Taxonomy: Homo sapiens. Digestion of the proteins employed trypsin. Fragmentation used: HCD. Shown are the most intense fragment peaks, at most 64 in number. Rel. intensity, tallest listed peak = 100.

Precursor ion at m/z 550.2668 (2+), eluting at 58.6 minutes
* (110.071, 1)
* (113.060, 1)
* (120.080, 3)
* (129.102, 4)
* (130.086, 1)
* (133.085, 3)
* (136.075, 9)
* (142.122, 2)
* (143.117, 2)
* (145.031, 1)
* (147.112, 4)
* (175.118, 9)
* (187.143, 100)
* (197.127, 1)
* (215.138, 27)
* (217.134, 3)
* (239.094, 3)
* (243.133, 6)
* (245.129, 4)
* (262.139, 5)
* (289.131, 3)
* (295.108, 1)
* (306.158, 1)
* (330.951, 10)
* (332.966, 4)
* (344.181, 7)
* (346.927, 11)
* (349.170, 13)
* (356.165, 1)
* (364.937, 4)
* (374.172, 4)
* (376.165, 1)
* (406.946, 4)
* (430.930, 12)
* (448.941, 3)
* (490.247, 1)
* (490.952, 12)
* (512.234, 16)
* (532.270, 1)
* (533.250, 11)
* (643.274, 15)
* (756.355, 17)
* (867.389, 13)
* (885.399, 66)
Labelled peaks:
m/z 129.102: y1-H2O+
m/z 130.086: y1-NH3+
m/z 136.075: immonium Y
m/z 147.112: y1+
m/z 187.143: a2+
m/z 197.127: b2-H2O+
m/z 215.138: b2+
m/z 243.133: int(IE)
m/z 245.129: int(LM)
m/z 262.139: y2+
m/z 295.108: int(MY)
m/z 344.181: b3+
m/z 349.170: y3+
m/z 356.165: int(ELM-H2O)
m/z 374.172: int(ELM)
m/z 512.234: y4+
m/z 643.274: y5+
m/z 756.355: y6+
m/z 867.389: y7-H2O+
m/z 885.399: y7+
Assignment: TIELMYSDK
Conf.: firm, 99%
Chemical formula: C48H78N10O17S
Mass error: -7.0 ppm
Explained intensity: 74%
Bonds covered: 7 of 8
Taxon: Homo sapiens
Order taken from the database: T1-I2